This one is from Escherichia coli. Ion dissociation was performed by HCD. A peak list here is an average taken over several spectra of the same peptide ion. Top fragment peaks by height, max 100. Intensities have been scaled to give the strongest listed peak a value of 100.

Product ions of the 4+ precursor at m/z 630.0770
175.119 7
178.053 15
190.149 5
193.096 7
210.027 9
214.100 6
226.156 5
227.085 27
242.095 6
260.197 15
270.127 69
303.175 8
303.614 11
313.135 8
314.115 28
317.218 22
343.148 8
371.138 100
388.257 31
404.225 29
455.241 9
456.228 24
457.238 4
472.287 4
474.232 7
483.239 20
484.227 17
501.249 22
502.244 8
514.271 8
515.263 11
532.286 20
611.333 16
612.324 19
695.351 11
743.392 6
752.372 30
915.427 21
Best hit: GK(+4)IANLFDK(+4)DYETVYGYQTAGR
P(correct): 0.90
Modified residues: a SILAC label on K2 and a SILAC label on K9
Chemical formula: C113H161[2H]8N29O36
Monoisotopic mass: 2516.2787 Da
Cleavages seen: 8 of 21
Protein match: Vitamin B12 transporter BtuB (btuB, P06129)
Residues the ladder does not order: G1-K2, I3-V14, A20-G21
Assignments:
y1: 175.119
b2: 190.149
y3: 303.175
y4: 404.225
y5-H2O: 514.271
y5-NH3: 515.263
y5: 532.286
y6: 695.351
b13-H2O(2+): 743.392
y7: 752.372
y8: 915.427